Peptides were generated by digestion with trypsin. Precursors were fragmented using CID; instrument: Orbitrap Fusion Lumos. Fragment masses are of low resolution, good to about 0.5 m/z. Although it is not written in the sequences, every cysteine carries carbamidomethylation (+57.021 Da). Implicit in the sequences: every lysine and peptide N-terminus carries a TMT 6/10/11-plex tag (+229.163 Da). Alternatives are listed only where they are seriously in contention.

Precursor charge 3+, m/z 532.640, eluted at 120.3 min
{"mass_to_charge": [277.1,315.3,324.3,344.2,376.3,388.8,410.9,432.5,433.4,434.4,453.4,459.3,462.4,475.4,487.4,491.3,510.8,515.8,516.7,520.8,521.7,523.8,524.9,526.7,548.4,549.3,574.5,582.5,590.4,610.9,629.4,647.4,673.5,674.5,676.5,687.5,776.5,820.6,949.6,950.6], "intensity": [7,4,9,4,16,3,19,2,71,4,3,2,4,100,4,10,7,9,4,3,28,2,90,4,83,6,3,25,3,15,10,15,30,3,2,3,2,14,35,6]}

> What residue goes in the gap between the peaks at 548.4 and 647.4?
Here the gap is 99.0, a match for valine (V) with its residue mass of 99.1.

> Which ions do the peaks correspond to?
y1 +K 376.3, y2 +G 433.4, y3 +D 548.4, y4 +V 647.4, y4++ 324.3, y5 +E 776.5, y5++ 388.8, y6++ +F 462.4, b3 +GSI 487.4, b4 +S 574.5, b5 +V 673.5, b6 +F 820.6, b6++ 410.9, b7 +E 949.6, b7++ 475.4, b8++ +V 524.9, b9++ +D 582.5, b10++ +G 610.9, y4-H2O 629.4, y6-H2O++ 453.4, b8-H2O++ 515.8, a3 459.3, y2 13C 434.4, y3 13C 549.3, b5 13C 674.5, b7 13C 950.6

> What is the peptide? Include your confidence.
GSISVFEVDGK
P(correct): 99%
Lower-ranked matches: none